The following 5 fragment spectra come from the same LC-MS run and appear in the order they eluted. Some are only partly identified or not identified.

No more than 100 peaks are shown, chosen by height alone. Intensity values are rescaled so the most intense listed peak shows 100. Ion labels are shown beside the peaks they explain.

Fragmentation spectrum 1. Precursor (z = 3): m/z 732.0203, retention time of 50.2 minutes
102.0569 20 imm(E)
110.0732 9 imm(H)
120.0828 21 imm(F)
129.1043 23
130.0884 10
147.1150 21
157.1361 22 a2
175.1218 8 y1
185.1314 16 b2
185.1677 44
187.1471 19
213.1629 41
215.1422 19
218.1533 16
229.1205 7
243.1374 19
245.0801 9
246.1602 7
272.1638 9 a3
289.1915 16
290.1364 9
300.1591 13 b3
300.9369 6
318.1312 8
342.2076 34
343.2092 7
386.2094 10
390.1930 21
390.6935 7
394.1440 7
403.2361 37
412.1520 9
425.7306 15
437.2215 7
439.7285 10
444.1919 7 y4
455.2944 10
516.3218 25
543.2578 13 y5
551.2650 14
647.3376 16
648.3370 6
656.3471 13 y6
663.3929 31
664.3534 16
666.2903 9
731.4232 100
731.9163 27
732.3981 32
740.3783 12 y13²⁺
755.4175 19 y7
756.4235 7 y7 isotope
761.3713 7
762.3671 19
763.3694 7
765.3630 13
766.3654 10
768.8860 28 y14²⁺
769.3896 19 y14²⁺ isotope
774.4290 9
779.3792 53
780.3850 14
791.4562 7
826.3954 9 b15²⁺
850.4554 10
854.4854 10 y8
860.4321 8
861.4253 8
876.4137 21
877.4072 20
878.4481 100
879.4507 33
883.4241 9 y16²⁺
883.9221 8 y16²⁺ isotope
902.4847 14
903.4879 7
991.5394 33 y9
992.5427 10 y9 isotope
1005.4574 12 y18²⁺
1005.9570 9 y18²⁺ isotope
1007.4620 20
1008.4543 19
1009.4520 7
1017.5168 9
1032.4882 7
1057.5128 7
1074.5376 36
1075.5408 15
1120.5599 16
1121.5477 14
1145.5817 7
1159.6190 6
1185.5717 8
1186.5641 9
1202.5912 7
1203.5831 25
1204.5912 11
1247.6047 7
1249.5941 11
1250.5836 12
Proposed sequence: LADENDGPEDFHVVIVDN[Ammonia-loss]GR, probability 70%

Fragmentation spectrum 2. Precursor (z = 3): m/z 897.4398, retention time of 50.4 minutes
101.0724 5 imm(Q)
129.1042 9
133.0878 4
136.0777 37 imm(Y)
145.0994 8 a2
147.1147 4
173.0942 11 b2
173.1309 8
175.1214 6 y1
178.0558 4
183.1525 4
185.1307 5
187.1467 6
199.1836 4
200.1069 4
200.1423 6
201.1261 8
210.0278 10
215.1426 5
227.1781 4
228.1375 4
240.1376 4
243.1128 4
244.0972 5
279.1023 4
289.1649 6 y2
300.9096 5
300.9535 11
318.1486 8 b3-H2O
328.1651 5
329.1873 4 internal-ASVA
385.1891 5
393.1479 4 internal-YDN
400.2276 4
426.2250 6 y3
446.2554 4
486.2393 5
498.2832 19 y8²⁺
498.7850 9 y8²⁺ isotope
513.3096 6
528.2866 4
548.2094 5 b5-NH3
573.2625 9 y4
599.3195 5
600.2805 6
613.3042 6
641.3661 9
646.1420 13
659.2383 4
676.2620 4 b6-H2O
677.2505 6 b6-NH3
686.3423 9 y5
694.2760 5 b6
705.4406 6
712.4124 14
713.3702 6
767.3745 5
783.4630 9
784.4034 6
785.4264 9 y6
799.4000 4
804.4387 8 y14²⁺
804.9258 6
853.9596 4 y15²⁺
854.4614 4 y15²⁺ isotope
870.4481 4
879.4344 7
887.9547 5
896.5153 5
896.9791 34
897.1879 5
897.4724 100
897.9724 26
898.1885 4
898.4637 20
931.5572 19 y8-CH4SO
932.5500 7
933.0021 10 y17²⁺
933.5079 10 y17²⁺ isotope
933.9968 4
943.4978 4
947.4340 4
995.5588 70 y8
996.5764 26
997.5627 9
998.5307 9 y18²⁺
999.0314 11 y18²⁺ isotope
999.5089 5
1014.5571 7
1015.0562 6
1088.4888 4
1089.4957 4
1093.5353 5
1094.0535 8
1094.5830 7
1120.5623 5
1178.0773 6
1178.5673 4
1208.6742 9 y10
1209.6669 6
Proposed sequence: ATYDNEMASVAAEQNVPIVLM[Oxidation]HNR as its M+1 isotope, probability 90% / ATYDN[Deamidated]EMASVAAEQNVPIVLM[Oxidation]HNR, probability 10%
The 1 Da shift has two readings: isotope or deamidation.

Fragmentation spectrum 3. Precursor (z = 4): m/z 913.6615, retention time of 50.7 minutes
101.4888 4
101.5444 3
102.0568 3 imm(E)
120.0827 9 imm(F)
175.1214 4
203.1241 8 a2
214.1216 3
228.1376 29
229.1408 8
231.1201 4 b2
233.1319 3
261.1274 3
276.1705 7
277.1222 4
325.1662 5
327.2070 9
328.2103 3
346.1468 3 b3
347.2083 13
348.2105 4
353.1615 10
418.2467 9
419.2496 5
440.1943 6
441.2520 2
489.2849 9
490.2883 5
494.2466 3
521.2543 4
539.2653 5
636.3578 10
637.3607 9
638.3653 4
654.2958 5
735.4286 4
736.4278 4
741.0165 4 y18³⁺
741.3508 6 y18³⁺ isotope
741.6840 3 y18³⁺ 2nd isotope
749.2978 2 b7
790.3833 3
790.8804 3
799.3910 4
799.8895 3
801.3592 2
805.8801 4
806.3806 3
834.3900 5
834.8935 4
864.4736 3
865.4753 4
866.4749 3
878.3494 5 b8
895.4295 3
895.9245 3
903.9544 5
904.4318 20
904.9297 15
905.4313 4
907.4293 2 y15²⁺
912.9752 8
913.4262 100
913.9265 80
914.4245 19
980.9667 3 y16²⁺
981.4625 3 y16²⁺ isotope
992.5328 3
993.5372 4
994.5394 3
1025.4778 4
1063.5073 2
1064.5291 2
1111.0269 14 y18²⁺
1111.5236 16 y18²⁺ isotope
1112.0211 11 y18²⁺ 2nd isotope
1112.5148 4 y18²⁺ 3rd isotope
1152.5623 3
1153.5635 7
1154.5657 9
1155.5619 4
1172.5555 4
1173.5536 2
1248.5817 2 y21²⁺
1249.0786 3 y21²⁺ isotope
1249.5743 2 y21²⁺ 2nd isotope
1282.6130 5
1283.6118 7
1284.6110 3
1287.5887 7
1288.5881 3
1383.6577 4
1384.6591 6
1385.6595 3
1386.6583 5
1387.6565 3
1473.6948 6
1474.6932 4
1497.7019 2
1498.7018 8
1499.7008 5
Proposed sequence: MVDTC[Carbamidomethyl]AAEFESSTPYFYSAYEHENESVKTEK as its M+2 isotope, probability 90%

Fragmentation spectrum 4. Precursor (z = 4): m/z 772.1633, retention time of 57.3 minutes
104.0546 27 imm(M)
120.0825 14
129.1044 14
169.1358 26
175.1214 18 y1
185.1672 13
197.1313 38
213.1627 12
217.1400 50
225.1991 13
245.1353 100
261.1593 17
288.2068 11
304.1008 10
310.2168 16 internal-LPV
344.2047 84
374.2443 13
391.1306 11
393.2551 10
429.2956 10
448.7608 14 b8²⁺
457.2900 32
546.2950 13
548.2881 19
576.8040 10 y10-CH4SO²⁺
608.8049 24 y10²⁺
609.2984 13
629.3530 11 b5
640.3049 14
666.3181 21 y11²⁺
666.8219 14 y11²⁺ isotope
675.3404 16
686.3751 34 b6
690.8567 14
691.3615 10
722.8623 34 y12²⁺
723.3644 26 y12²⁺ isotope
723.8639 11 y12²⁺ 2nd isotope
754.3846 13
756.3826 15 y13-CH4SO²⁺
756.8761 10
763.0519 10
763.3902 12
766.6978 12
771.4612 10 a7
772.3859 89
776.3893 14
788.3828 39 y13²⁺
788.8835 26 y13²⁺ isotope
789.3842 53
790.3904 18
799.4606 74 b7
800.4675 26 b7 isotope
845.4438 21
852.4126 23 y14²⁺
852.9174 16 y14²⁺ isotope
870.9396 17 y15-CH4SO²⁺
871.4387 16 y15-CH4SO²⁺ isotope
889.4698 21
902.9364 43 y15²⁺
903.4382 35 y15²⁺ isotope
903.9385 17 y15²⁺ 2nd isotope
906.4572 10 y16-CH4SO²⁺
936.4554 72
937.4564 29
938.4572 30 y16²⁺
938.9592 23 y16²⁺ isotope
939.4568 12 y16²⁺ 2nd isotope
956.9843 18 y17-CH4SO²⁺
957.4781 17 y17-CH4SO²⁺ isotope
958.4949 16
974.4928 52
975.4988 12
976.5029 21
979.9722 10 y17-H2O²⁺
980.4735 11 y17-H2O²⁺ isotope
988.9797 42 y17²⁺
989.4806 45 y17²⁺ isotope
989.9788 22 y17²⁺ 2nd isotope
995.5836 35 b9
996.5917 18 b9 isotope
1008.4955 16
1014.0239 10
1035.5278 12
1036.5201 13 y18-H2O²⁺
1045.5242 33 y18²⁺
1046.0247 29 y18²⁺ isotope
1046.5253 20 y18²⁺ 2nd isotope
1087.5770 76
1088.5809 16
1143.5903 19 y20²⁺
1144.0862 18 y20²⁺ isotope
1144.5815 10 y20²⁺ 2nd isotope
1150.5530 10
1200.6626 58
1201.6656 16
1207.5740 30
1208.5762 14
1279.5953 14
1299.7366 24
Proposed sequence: KC[Carbamidomethyl]NLLGLPVITATQMLDSM[Oxidation]QNNPRPTR as its M+1 isotope, probability 95%

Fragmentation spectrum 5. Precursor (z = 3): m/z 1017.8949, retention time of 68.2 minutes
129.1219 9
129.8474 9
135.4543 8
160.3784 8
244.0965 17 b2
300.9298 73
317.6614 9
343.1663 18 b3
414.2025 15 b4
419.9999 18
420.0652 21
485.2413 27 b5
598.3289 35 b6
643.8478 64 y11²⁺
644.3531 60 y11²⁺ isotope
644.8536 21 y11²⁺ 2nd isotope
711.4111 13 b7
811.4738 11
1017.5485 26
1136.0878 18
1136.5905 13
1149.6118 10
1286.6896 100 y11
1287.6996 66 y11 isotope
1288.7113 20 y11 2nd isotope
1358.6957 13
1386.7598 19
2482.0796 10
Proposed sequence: DQVAAIIVEPVAGNMGVVPPVENYLEGLR as its M+2 isotope, probability 85%

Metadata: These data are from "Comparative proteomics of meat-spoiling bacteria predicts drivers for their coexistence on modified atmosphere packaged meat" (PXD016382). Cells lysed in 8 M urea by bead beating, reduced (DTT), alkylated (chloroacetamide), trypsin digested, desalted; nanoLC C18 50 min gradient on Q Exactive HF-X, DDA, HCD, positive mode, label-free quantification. The sample: material: bacterial cells; medium: meat simulation medium; time: exponential growth phase. Proteolytic enzyme: trypsin. Measured on Q Exactive HF-X (HCD).